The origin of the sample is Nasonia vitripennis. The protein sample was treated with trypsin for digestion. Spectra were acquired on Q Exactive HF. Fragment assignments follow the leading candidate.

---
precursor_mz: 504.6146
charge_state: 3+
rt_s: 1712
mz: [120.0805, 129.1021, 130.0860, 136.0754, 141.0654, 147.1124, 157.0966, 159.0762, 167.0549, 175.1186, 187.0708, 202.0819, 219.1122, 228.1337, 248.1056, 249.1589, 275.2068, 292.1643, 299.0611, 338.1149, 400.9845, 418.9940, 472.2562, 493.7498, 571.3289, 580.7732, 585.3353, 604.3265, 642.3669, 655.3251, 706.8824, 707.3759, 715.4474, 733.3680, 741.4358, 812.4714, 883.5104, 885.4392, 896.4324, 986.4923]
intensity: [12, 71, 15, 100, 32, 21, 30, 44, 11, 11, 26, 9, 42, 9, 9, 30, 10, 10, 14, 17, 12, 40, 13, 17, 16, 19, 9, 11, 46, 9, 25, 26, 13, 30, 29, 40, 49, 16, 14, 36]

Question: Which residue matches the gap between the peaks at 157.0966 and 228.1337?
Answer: The difference is 71.0371, which corresponds to alanine (A), residue mass 71.0371.

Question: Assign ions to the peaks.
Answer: 147.1124 y1 +K, 571.3289 y5, 642.3669 y6 +A, 741.4358 y7 +V, 812.4714 y8 +A, 883.5104 y9 +A, 706.8824 y15(2+), 157.0966 b2 +VG, 228.1337 b3 +A, 130.0860 y1-17, 129.1021 a2

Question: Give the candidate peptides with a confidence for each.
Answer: VGASNSLAAVANRPGK
Confidence in the match: confident, 99%

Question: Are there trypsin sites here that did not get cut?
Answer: None.

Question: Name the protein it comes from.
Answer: Uncharacterized protein (A0A7M7QP20), residues 201 to 216.

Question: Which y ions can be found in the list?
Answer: y1, y5, y6, y7, y8, y9 and y15.

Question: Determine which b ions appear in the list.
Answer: b2 and b3.